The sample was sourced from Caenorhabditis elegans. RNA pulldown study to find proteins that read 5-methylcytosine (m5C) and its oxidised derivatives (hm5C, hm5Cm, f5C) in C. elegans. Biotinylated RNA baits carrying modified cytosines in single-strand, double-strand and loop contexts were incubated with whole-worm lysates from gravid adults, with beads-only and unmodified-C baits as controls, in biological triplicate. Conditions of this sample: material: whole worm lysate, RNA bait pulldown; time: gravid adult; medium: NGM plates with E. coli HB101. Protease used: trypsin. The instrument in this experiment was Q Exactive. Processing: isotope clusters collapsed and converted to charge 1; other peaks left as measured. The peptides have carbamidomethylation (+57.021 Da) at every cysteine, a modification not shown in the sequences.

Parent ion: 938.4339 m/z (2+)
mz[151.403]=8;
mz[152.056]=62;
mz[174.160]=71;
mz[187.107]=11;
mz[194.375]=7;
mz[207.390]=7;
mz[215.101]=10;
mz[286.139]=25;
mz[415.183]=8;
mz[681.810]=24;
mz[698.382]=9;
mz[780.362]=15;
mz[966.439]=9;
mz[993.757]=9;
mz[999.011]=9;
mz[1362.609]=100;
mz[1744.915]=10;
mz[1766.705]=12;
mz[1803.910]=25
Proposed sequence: AVDVEPGNQWFASGGADR
Confidence: 0.60
Competing matches: something unlisted (confidence 0.40)
Observed mass: 1874.853 Da
Assigned peaks:
mz[151.403]=8 (?);
mz[152.056]=62 (?);
mz[174.160]=71 (?);
mz[187.107]=11 (internal VD-CO);
mz[194.375]=7 (?);
mz[207.390]=7 (?);
mz[215.101]=10 (internal VD);
mz[286.139]=25 (b3+);
mz[415.183]=8 (?);
mz[681.810]=24 (y13++);
mz[698.382]=9 (?);
mz[780.362]=15 (y8+);
mz[966.439]=9 (y9+);
mz[993.757]=9 (?);
mz[999.011]=9 (?);
mz[1362.609]=100 (y13+);
mz[1744.915]=10 (?);
mz[1766.705]=12 (?);
mz[1803.910]=25 (?)